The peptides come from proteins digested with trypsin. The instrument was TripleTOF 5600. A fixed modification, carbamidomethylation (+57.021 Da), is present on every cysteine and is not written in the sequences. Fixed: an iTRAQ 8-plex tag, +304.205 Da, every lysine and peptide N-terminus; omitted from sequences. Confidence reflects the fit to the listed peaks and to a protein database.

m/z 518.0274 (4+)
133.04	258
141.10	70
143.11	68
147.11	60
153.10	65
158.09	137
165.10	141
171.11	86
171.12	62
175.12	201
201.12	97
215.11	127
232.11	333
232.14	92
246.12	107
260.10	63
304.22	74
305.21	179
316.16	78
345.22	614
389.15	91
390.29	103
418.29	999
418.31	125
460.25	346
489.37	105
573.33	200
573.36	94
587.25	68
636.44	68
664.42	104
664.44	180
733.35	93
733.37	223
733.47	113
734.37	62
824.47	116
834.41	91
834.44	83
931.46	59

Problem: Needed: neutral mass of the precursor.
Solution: That works out to 2068.080 Da: (m/z − 1.00728) × 4.

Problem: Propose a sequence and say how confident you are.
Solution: LVFCVAGSPTCLDIGR
Probability correct: 99%

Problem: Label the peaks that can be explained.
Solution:
* 418.29 = b1
* 345.22 = y3
* 460.25 = y4
* 733.37 = y6
* 175.12 = y1
* 573.33 = y5
* 664.44 = b3
* 158.09 = y1-NH3
* 215.11 = y2-NH3
* 824.47 = b4
* 489.37 = a2
* 834.41 = y7
* 389.15 = internal CLD
* 636.44 = a3
* 931.46 = y8

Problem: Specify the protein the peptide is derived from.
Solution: Uncharacterized protein (Ahy_B05g074262, A0A444YYD4), residues 153 to 168.

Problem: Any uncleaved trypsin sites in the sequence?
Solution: None were missed.

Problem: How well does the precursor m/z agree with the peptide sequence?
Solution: The calculated value is m/z 518.0261, and the resulting error is +2.5 ppm.